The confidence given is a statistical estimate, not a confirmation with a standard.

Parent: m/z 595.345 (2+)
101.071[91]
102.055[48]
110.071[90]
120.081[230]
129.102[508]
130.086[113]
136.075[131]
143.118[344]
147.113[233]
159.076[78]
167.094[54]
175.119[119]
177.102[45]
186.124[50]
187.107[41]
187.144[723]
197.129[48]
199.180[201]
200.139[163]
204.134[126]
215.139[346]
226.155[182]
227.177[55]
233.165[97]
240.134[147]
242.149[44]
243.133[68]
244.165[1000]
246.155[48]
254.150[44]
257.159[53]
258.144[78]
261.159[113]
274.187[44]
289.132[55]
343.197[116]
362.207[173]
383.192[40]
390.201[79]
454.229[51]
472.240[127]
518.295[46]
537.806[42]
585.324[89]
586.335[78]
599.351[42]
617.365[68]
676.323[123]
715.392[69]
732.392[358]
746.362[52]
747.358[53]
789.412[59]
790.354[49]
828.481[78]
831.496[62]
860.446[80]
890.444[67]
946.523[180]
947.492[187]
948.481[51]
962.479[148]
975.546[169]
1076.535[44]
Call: TIFLEKVDPK - 99%
Mods: none
Cleavages seen: 6 of 9
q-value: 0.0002
Precursor neutral mass: 1188.675 Da
Residues whose order the peaks leave open: T1-I2, E5-V7
Fragment assignments: imm(E) (102.055), imm(F) (120.081), y1-H2O (129.102), y1-NH3 (130.086), y1 (147.113), a2 (187.144), b2-H2O (197.129), b2 (215.139), y2-H2O (226.155), internal IF-CO (233.165), internal EK-H2O (240.134), internal LE (243.133), y2 (244.165), internal EK (258.144), internal IF (261.159), internal KVD (343.197), b3 (362.207), internal FLE (390.201), internal EKVD (472.240), internal FLEK (518.295), prec-H2O 2+ (586.335), y6 (715.392), y7 (828.481), b7 (831.496), b8 (946.523), y8 (975.546)

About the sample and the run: Organism: Equus caballus. Sample details: material: embryo (conceptus). Protein digestion was performed with trypsin. MS/MS on Q Exactive HF, fragmentation by HCD.